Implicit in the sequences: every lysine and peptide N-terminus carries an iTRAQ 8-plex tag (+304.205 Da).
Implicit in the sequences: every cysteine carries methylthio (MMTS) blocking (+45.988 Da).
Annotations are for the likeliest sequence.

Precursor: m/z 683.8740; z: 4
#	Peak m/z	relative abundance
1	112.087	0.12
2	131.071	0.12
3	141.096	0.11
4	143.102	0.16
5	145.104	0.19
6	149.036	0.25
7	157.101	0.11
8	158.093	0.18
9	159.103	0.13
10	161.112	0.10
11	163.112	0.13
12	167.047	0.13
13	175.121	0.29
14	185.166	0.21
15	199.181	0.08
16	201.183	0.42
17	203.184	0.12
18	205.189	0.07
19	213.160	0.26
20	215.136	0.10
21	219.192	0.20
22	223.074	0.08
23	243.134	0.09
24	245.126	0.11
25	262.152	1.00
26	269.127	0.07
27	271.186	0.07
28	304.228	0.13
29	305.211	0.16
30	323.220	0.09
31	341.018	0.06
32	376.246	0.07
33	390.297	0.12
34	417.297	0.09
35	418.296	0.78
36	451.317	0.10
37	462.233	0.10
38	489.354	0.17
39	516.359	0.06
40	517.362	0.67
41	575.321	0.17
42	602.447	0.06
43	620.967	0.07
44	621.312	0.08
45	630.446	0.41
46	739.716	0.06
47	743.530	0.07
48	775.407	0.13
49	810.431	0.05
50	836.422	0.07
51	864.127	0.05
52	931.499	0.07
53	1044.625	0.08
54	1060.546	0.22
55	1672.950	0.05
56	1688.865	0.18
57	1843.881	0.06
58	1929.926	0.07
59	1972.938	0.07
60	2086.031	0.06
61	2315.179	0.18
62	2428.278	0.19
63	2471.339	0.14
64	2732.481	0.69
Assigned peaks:
m/z 175.121: y1 +R
m/z 262.152: y2 +S
m/z 462.233: y4 +AE
m/z 575.321: y5 +L
m/z 775.407: y7 +AE
m/z 931.499: y8 +R
m/z 1060.546: y9 +E
m/z 1688.865: y14
m/z 620.967: y16^3 +GD
m/z 2315.179: y20
m/z 418.296: b1 +L
m/z 517.362: b2 +V
m/z 630.446: b3 +I
m/z 743.530: b4 +I
m/z 1044.625: b7 +EGD
m/z 1672.950: b12
m/z 2471.339: b19
m/z 158.093: y1-17
m/z 245.126: y2-17
m/z 836.422: y14-17^2
m/z 1843.881: y16-17
m/z 1972.938: y17-17
m/z 2086.031: y18-17
m/z 390.297: a1
m/z 602.447: a3
m/z 2732.481: precursor
m/z 185.166: internal-VI-28
m/z 213.160: internal-VI
m/z 243.134: internal-IE
m/z 112.087: immonium R-17
Likeliest peptide: LVIIEGDLERTEERAELAESR (99%)
Mods: only the fixed ones
Molecular formula: C109[13C]7H198N33[15N]O41
Theoretical neutral mass: 2731.4659 Da
Matched intensity: 62%
Bond coverage: 13 of 20

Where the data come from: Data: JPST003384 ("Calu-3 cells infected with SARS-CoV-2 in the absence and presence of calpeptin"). Species of origin: Homo sapiens. Experimental condition: strain: Calu-3; material: cells. Proteolysis: trypsin. The mass spectrometer was TripleTOF 5600.